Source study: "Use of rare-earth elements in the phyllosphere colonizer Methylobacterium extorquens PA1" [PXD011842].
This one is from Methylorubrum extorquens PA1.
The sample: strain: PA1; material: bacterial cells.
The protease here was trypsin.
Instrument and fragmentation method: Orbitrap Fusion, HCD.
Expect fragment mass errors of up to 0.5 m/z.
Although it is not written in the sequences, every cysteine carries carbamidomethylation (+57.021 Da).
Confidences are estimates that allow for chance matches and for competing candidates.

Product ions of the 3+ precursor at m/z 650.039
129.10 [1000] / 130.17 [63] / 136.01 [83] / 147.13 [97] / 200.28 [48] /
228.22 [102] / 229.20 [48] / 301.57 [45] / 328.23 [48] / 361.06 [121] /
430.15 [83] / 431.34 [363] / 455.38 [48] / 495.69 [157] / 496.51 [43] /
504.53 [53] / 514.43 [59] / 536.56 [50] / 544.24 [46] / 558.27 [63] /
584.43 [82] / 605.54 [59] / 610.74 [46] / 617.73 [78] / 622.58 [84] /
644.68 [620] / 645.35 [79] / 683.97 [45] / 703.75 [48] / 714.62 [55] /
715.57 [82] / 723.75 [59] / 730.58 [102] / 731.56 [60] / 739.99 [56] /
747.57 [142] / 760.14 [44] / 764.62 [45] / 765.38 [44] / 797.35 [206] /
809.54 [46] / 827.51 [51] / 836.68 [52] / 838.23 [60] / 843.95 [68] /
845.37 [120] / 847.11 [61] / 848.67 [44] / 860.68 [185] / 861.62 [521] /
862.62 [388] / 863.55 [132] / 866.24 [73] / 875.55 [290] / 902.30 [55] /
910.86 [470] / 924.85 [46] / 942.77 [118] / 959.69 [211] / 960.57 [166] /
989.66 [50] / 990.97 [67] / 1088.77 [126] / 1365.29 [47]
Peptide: KAGVNNYIVKPFNAATLK
Confidence: 0.99
Calculated mass: 1947.0942 Da; Backbone bonds with an ion: 12 of 17; Order not shown by the fragments: G3-V4, Y7-I8, F12-N13, A14-T16
Annotated peaks:
- 129.10: b3 2+ or y1-H2O
- 136.01: Y immonium
- 147.13: y1
- 200.28: b2
- 495.69: y9 2+
- 584.43: b6
- 714.62: b13-H2O 2+
- 723.75: b13 2+
- 730.58: b7-NH3
- 731.56: b7-NH3 isotope
- 739.99: y13 2+
- 747.57: b7 or y7-NH3
- 764.62: y7
- 797.35: y14 2+
- 845.37: b16 2+
- 860.68: b8
- 861.62: y8
- 866.24: y16-H2O 2+
- 910.86: y17 2+
- 959.69: b9
- 989.66: y9
- 1088.77: y10